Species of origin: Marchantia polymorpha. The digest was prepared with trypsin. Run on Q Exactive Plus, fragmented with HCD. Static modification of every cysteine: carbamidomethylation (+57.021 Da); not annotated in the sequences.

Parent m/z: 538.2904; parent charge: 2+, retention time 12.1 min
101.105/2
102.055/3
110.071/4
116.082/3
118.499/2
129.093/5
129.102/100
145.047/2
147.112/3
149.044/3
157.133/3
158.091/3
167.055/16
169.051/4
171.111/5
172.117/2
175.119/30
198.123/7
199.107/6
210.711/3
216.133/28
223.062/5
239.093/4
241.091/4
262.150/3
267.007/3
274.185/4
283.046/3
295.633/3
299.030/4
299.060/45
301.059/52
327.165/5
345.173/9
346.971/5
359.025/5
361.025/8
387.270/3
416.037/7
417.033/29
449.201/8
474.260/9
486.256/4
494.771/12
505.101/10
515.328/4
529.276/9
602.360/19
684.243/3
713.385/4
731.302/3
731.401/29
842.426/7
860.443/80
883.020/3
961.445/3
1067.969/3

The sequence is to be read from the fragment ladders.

From precursor m/z 538.2904 and charge 2+, the neutral mass comes to 1074.566 Da.

y ions, from the C-terminus, starting at water plus a proton (19.018):
y1 175.119: +156.101 = R
y2 274.185: +99.066 = V
y3 387.270: +113.085 = L/I
y4 515.328: +128.058 = Q
y5 602.360: +87.032 = S
y6 731.401: +129.041 = E
y7 860.443: +129.042 = E
Last y ion to whole peptide (MH+): 215.13 = a gap that may be K + S (this step gives no order)

b series | from N-terminus | start H+ (1.007):
b2 216.133: +215.126 = a gap that may be K + S (this step gives no order)
b3 345.173: +129.040 = E

Combined: [215.126]EESQLVR. These steps give only the mass of each gap. L stands for leucine or isoleucine, which have the same mass.

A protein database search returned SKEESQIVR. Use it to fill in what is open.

215.126 = SK (calculated 215.127)
Peptide mass: 1074.567 Da (calculated).

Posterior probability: 99%
Assigned peaks:
immonium K	101.11
immonium E	102.06
y1-NH3	158.09
y1	175.12
b2-H2O	198.12
b2-NH3	199.11
b2	216.13
y2	274.19
b3-H2O	327.17
b3	345.17
y3	387.27
y8-NH3(2+)	486.26
y8(2+)	494.77
y4	515.33
y5	602.36
y6-H2O	713.39
y6	731.40
y7-H2O	842.43
y7	860.44